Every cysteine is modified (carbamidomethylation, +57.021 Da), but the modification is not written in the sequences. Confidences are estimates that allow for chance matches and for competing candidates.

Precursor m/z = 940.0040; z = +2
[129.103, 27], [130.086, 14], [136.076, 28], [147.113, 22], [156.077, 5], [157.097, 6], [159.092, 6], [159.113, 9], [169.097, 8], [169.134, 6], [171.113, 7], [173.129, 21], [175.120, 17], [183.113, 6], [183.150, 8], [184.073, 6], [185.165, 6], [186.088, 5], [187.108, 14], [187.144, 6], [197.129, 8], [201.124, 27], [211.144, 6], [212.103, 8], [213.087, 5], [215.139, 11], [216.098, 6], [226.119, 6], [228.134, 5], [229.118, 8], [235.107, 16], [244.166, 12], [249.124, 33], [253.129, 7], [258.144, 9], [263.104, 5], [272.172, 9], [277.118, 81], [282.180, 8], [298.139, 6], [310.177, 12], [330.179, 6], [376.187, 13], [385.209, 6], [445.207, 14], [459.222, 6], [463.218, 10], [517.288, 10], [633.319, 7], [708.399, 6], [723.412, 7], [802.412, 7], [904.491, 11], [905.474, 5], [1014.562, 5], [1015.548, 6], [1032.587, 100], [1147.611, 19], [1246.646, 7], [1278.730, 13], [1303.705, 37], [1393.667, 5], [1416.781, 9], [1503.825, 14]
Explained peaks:
mz,ion
147.113,y1+ +K
310.177,y2+ +Y
708.399,y5+ +RIE
1032.587,y8+ +PNI
1147.611,y9+ +D
1303.705,y11+ +GV
1416.781,y12+ +L
1503.825,y13+ +S
277.118,b2+ +FE
376.187,b3+ +V
463.218,b4+ +S
633.319,b6+ +LG
129.103,y1-H2O+
130.086,y1-NH3+
1014.562,y8-H2O+
1015.548,y8-NH3+
445.207,b4-H2O+
249.124,a2+
157.097,int(GV)
159.113,int(VS-CO)
169.097,int(VS-H2O)
171.113,int(LG)
173.129,int(SL-CO)
183.113,int(SL-H2O)
187.108,int(VS)
201.124,int(SL)
212.103,int(PN)
213.087,int(DP)
228.134,int(NI)
229.118,int(EV)
258.144,int(SLG)
385.209,int(LGVD)
723.412,int(PNIRIE)
136.076,immonium Y
Suggested sequence: FEVSLGVDPNIRIEYK, very high
Formula: C86H135N21O26
Calculated monoisotopic mass: 1877.9887 Da
Share of listed intensity explained: 72%
Backbone bonds with an ion: 10 of 15
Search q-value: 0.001
Protein's organism: Caenorhabditis elegans
Order not fixed by the main ion series: F1-E2, P9-I11, R12-E14

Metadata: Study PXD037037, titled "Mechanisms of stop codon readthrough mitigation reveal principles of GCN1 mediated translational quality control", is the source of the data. Species listed for the study: Caenorhabditis elegans and Homo sapiens. The digestion used trypsin. The fragmentation method was HCD, and the measurements were made on Q Exactive HF.